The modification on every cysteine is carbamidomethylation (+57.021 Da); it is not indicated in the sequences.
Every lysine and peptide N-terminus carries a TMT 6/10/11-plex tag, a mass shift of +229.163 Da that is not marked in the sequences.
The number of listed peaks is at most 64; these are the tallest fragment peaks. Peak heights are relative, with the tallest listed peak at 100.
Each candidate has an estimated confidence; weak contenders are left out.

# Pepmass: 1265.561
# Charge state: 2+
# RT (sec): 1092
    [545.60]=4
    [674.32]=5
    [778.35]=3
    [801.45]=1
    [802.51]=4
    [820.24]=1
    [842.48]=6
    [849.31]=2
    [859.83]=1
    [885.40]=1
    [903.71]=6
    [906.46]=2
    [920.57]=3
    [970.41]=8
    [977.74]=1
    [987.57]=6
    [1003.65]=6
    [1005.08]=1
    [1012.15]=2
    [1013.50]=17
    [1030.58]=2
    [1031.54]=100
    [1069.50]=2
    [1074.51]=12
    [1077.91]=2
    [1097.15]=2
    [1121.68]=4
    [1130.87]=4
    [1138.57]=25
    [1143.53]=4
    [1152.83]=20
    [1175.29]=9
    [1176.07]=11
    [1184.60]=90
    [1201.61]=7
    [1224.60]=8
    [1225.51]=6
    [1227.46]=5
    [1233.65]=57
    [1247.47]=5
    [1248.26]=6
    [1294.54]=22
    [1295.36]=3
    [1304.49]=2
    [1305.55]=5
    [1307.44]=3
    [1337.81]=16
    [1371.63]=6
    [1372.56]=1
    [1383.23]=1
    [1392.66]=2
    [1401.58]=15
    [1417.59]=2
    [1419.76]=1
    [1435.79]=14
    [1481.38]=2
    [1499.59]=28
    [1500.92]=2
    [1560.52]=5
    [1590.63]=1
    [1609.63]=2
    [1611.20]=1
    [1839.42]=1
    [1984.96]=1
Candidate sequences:
#1 VSEEQTQPPS(+79.97)PAGAGM(+15.99)STAM(+15.99)GR (highly likely, 90%)
Modified residues: phosphorylation on S10, oxidation on M16 and oxidation on M20
Elemental formula: C96[13C]4H166N28[15N]O41PS2
Monoisotopic mass: 2529.1080 Da
Protein match: Gamma-interferon-inducible protein 16 (IFI16, Q16666)
Observed mass: 2529.107 Da
Order not fixed by the main ion series: V1-E4, T6-Q7, P11-A12, G13-A14, G15-R22
Annotated peaks: b4 674.32 | b5 802.51 | y8 842.48 | y10 970.41 | a7 1003.65 | b7-H2O 1013.50 | b7 1031.54 | y12 1138.57 | b10-H3PO4 1294.54 | b10-H3PO4 isotope 1295.36 | y13 1305.55 | b10 1392.66 | y15-H3PO4 1401.58 | y15 1499.59 | y16-H2O 1609.63

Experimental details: This one is from Homo sapiens. Conditions of this sample: strain: ALL-5 primary acute lymphoblastic leukemia cells; material: cells (G1 phase, elutriated); health: acute lymphoblastic leukemia; medium: Iscove's Modified Dulbecco's Medium with supplements; extract: phosphopeptide enriched (TiO2 and Fe-NTA). Digestion of the proteins employed trypsin. Instrument = Orbitrap Fusion Lumos. MS2 resolution: low (0.5 m/z tolerance).